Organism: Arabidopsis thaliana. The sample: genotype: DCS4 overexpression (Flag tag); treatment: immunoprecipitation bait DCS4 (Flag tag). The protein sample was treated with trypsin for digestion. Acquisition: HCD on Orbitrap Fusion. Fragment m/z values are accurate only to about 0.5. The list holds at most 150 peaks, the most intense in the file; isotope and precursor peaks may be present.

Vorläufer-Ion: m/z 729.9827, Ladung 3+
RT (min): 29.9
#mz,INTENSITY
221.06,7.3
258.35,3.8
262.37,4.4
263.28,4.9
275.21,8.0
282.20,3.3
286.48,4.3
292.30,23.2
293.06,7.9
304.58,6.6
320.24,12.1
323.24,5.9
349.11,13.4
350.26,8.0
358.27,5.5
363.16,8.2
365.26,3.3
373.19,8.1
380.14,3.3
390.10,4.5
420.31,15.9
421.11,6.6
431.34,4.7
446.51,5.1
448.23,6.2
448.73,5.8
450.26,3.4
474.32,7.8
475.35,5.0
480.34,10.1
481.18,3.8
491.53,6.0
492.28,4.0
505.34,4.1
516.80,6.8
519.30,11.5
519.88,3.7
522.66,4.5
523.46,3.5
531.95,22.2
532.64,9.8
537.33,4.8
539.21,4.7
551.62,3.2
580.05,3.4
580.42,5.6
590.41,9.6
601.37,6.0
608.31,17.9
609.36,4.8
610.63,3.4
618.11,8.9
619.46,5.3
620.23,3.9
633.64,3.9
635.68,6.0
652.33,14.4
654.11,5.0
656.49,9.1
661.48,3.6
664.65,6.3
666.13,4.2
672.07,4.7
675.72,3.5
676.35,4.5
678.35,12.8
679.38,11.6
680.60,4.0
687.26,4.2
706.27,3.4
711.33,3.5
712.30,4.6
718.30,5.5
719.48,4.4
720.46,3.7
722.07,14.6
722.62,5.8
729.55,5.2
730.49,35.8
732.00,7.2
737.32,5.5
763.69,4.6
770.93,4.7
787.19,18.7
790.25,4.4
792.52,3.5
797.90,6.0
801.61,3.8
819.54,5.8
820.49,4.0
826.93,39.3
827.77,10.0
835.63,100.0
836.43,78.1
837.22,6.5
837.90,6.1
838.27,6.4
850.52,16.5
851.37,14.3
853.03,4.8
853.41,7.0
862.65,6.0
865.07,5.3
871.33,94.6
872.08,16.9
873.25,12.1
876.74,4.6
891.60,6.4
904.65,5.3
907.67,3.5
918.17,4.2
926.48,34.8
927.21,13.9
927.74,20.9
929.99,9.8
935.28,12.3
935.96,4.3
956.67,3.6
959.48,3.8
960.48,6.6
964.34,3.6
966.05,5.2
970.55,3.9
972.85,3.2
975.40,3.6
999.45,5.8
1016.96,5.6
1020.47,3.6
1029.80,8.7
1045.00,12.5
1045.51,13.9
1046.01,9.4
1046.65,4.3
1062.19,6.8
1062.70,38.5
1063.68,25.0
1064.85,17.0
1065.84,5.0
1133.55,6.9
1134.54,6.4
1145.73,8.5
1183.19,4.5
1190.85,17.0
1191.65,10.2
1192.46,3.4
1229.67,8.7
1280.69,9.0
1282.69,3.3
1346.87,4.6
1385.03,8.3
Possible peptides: {"VGYQAPMGGHGAPDSGSNDQDK": "99%"}
Mods: none; Formula: C89H134N28O35S; Theoretical neutral mass: 2186.9287 Da; Matched intensity: 30%; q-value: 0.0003; Measured neutral mass: 2186.926 Da; Order not fixed by the main ion series: M7-H10, G11-A12, P13-D14, S15-S17, D19-Q20, D21-K22
Assigned peaks:
- y2, 262.37
- y4, 505.34
- y5, 619.46
- y8, 850.52
- y10, 1062.70
- y10++, 531.95
- y12, 1190.85
- y16++, 787.19
- y17++, 835.63
- y18++, 871.33
- y19++, 935.28
- y20+++, 678.35
- y21++, 1045.00
- b3, 320.24
- a3, 292.30
- y10 M+1, 1063.68
- y12 M+1, 1191.65